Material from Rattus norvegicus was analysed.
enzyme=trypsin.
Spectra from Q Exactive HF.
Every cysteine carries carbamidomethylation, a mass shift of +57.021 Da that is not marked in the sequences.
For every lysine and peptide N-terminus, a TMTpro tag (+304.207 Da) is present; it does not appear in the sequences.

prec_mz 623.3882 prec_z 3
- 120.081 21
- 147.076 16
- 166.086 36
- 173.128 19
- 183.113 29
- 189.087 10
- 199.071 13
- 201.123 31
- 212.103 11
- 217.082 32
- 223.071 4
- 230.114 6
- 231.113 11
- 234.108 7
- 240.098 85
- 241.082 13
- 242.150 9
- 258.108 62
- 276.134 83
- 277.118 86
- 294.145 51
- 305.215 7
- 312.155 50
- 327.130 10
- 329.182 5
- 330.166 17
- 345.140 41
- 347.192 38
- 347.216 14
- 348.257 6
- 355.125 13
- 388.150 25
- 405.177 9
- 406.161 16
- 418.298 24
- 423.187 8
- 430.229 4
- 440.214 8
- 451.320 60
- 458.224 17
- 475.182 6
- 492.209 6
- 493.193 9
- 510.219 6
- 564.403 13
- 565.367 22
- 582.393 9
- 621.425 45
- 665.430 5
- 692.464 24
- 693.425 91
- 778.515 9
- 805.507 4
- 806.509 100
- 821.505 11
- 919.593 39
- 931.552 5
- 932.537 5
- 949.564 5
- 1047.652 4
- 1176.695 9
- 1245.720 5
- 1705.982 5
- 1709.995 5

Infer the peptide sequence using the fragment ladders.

A neutral mass of 1867.143 Da follows from the precursor at m/z 623.3882 with charge 3+.

y series | from C-terminus | start H2O + H+ (19.018):
y1 451.320: +432.302 = K(+304.21)
y2 564.403: +113.083 = L/I
y3 621.425: +57.022 = G
y4 692.464: +71.039 = A
y5 821.505: +129.041 = E
y6 949.564: +128.059 = Q
From: last y ion; to: whole peptide (MH+); difference: 918.59 = an unresolved gap

b series, N-terminal residue first, counted from a proton (1.007):
b1 418.298: +417.291 = L/I with the terminal +304.21
b2 565.367: +147.069 = F
b3 693.425: +128.058 = Q
b4 806.509: +113.084 = L/I
b5 919.593: +113.084 = L/I
b6 1047.652: +128.059 = Q
b7 1176.695: +129.043 = E

The spectrum is assigned to IFQLLQEAGIK, calculated mass 1867.143 Da. Note that the steps do not separate L from I.

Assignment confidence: high
Identified fragments: F immonium = 120.081; internal EAG-H2O = 240.098; internal AGI = 242.150; internal EAG = 258.108; tag ion = 305.215; b1 = 418.298; y1 = 451.320; y2 = 564.403; b2 = 565.367; y3 = 621.425; a3 = 665.430; y4 = 692.464; b3 = 693.425; a4 = 778.515; b4 = 806.509; y5 = 821.505; b5 = 919.593; y6-H2O = 931.552; y6-NH3 = 932.537; y6 = 949.564; b6 = 1047.652; b7 = 1176.695